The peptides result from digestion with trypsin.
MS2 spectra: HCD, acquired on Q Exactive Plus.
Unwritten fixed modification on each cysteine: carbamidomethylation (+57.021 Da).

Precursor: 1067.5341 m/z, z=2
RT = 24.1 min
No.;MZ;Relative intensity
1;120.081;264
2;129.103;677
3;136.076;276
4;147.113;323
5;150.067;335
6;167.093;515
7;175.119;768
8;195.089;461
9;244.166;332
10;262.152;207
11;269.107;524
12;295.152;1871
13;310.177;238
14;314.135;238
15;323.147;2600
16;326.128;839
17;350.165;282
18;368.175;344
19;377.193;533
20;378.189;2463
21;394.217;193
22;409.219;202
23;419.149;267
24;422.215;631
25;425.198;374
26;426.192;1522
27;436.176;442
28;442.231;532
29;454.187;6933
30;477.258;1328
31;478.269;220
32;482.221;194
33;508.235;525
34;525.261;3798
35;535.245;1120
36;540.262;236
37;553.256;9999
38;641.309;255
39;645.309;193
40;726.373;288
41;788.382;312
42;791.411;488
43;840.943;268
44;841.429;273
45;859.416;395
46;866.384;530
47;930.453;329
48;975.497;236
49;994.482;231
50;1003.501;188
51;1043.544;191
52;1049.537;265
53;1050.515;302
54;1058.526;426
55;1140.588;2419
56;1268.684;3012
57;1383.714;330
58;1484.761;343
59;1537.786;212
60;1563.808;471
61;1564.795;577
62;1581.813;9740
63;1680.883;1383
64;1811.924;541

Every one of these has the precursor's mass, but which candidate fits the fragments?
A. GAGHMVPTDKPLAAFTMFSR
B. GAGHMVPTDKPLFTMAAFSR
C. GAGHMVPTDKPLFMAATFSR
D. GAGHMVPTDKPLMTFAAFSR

A - GAGHMVPTDKPLAAFTMFSR. b and y ions matched to peaks: 24 for A, 20 for B, 20 for C and 20 for D.

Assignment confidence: secure
Explained peaks: 175.119 [y1], 262.152 [y2], 409.219 [y3], 540.262 [y4], 641.309 [y5], 788.382 [y6], 859.416 [y7], 930.453 [y8], 1043.544 [y9], 1140.588 [y10], 1268.684 [y11], 1383.714 [y12], 1484.761 [y13], 1581.813 [y14], 791.411 [y14++], 1680.883 [y15], 840.943 [y15++], 1811.924 [y16], 1003.501 [y18++], 323.147 [b4], 454.187 [b5], 553.256 [b6], 866.384 [b9], 994.482 [b10], 1563.808 [y14-H2O], 1564.795 [y14-NH3], 436.176 [b5-H2O], 535.245 [b6-H2O], 295.152 [a4], 426.192 [a5], 525.261 [a6], 1058.526 [prec-H2O++], 167.093 [int(GH-CO)], 195.089 [int(GH)], 269.107 [int(HM)], 314.135 [int(PTD)], 326.128 [int(GHM)], 368.175 [int(HMV)], 425.198 [int(GHMV)], 442.231 [int(PTDK)], 120.081 [imm. F]